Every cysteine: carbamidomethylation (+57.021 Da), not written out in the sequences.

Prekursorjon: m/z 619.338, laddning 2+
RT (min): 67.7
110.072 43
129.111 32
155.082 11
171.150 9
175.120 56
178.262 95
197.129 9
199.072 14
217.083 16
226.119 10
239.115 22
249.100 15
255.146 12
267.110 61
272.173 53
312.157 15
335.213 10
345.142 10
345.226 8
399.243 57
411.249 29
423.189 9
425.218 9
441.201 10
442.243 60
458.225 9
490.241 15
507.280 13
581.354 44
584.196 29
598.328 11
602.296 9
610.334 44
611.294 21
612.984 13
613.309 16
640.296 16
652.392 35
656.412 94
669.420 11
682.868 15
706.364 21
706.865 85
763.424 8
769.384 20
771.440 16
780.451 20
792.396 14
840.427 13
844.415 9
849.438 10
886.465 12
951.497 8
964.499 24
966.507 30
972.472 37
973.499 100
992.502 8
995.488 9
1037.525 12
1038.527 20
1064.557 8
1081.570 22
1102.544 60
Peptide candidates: {"(-17.03)-QISEQAGIRPR": "high, 99%"}
Theoretical neutral mass: 1236.6575 Da
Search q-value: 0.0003
Protein's organism: Rhizobium etli
Annotated peaks:
| m/z | ion |
|---|---|
| 399.24 | y7++ |
| 175.12 | y1+ |
| 272.17 | y2+ |
| 581.35 | y5-NH3+ |
| 610.33 | precursor-H2O++ |
| 652.39 | y6-NH3+ |
| 966.51 | b9+ |
| 411.25 | y3-NH3+ |
| 780.45 | y7-NH3+ |
| 640.30 | b6+ |
| 312.16 | b3+ |
| 792.40 | b8-H2O+ |
| 507.28 | y9++ |
| 255.15 | y2-NH3+ |
| 669.42 | y6+ |
| 345.14 | internal SEQ |
| 335.21 | y6++ |
| 441.20 | b4+ |
| 197.13 | a2+ |
| 458.23 | internal ISEQ |
| 423.19 | b4-H2O+ |

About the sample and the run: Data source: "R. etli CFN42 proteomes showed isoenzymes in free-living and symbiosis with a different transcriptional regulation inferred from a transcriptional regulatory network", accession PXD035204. Sample species: Rhizobium etli CFN 42. Conditions of this sample: strain: CFN42; material: bacteroids from root nodules; setting: symbiosis with Phaseolus vulgaris; time: 18 days post-inoculation. Enzyme used for proteolysis: trypsin. Run on LTQ, fragmented with HCD.